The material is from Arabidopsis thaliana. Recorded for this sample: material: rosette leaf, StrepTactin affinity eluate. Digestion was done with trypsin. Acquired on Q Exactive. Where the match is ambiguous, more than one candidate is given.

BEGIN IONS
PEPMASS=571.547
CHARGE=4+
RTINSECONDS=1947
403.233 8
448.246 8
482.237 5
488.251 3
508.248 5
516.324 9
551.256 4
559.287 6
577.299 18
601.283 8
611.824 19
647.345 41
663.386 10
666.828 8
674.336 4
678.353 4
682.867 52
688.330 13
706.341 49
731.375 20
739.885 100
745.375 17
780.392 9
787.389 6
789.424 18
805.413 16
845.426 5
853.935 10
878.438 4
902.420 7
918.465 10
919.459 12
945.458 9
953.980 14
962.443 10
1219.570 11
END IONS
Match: KTFAEEVNAAFRDSAEKELK [highly likely, 90%]
Mods: none; Monoisotopic mass: 2282.1543 Da; Precursor neutral mass: 2282.159 Da; Residues the ladder does not order: K1-F3, F11-K20
Peak assignments:
* 611.824 = y10(2+)
* 647.345 = y11(2+)
* 682.867 = y12(2+)
* 739.885 = y13(2+)
* 789.424 = y14(2+)
* 853.935 = y15(2+)
* 918.465 = y16(2+)
* 953.980 = y17(2+)
* 577.299 = b5
* 706.341 = b6
* 805.413 = b7
* 919.459 = b8
* 731.375 = y13-17(2+)
* 845.426 = y15-17(2+)
* 945.458 = y17-17(2+)
* 559.287 = b5-18
* 688.330 = b6-18
* 787.389 = b7-18
* 902.420 = b8-17
* 674.336 = b12-17(2+)